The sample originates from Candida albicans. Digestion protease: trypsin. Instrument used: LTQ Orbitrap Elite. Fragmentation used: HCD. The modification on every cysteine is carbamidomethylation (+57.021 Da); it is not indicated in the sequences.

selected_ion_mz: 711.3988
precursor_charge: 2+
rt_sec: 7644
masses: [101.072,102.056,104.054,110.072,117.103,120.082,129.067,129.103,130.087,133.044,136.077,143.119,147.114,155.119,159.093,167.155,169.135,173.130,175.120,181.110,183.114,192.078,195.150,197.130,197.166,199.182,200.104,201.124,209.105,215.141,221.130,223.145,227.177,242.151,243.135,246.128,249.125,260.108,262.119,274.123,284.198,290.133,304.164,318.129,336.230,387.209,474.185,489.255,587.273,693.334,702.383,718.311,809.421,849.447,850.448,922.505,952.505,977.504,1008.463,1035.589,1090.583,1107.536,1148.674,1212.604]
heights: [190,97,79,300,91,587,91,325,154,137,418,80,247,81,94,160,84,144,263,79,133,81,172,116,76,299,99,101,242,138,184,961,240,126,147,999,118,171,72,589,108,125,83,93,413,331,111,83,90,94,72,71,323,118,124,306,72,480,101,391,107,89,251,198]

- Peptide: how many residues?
  A total of 11 residues.

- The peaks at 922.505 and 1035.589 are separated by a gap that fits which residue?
  It works out to 113.084, which fits leucine or isoleucine (L/I) (residue mass 113.084).

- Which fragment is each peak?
  175.120,y1
304.164,y2
809.421,y6
922.505,y7
1035.589,y8
1148.674,y9
274.123,b2
387.209,b3
133.044,a1
246.128,a2
101.072,immonium Q
102.056,immonium E
136.077,immonium Y

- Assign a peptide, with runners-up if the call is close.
  CLILITQYIER
Match confidence: high, 99%